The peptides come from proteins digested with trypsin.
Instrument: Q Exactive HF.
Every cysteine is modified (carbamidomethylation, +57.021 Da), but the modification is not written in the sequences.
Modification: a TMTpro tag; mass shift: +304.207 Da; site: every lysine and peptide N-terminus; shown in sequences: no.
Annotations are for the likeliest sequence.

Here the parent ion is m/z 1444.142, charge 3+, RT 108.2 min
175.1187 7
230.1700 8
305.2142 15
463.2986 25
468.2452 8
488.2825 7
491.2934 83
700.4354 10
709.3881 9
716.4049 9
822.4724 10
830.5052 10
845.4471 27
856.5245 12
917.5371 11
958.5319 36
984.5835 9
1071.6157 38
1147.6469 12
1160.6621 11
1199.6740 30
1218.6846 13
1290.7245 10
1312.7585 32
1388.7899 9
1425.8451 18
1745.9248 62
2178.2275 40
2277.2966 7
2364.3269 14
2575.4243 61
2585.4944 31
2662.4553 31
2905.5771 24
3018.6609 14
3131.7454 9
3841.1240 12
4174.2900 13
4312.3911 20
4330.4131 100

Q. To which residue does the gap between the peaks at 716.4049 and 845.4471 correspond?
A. The step is 129.0422; glutamate (E) has residue mass 129.0426 and matches it.

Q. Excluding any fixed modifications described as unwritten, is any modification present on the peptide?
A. None.

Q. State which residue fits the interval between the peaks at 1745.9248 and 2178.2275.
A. gap=432.3027; residue=lysine (K) with a TMTpro tag; residue mass=432.3021

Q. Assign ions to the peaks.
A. 175.12 is y1 +R, 488.28 is y4 +ELA, 700.44 is y6 +LV, 856.52 is y8 +GV, 984.58 is y9 +Q, 1147.65 is y10 +Y, 1218.68 is y11 +A, 1388.79 is y13 +VA, 1745.92 is y16 +PEM, 2178.23 is y17 +K, 2277.30 is y18 +V, 2364.33 is y19 +S, 2575.42 is y21 +PN, 2662.46 is y22 +S, 2905.58 is y25 +GSV, 3018.66 is y26 +L, 3131.75 is y27 +L, 491.29 is b1 +W, 716.40 is b3 +PQ, 845.45 is b4 +E, 958.53 is b5 +L, 1071.62 is b6 +L, 1199.67 is b7 +Q, 1312.76 is b8 +L, 1425.85 is b9 +L, 2585.49 is b18, 463.30 is a1, 4330.41 is precursor, 468.25 is internal PQEL, 709.39 is internal PQELLQ, 830.51 is internal PNSVK, 305.21 is intact tag

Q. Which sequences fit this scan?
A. WPQELLQLLGSVSPNSVKPEMVAAYQGVLVELAR, 0.99

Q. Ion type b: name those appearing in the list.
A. b1, b3, b4, b5, b6, b7, b8, b9 and b18.

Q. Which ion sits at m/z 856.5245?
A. The ion at m/z 856.5245 is y8, corresponding to the last 8 residues (GVLVELAR), charge 1+.

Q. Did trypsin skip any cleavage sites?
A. No site was missed.